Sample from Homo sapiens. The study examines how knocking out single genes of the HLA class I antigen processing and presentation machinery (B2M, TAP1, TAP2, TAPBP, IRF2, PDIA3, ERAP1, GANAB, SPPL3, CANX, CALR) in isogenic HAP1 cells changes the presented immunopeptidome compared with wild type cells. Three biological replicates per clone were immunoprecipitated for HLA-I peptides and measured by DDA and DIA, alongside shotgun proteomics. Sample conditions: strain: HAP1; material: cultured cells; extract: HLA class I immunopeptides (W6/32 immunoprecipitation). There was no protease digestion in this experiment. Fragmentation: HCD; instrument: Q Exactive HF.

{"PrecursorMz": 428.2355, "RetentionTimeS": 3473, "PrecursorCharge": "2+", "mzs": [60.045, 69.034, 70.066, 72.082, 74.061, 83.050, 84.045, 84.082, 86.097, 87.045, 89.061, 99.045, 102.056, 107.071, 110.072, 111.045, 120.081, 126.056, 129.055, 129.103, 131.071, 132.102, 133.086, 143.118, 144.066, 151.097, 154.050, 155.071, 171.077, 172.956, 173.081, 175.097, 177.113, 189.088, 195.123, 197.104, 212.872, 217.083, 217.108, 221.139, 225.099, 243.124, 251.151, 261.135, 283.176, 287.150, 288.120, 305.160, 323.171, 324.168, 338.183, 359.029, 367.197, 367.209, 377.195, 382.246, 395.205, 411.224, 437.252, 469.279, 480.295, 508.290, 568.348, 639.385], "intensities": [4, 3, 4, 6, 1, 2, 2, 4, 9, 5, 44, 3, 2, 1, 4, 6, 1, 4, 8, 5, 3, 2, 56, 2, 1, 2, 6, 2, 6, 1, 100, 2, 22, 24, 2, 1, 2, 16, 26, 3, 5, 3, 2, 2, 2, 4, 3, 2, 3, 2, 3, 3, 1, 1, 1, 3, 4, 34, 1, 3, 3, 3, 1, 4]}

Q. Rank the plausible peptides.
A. SEAVSHLL (confidence 99%)

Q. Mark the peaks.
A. 60.045 a1; 72.082 imm V; 84.045 imm E-H2O; 86.097 imm L/I; 102.056 imm E; 110.072 imm H; 132.102 y1; 189.088 a2; 217.083 b2; 288.120 b3; 382.246 y3; 469.279 y4; 568.348 y5; 639.385 y6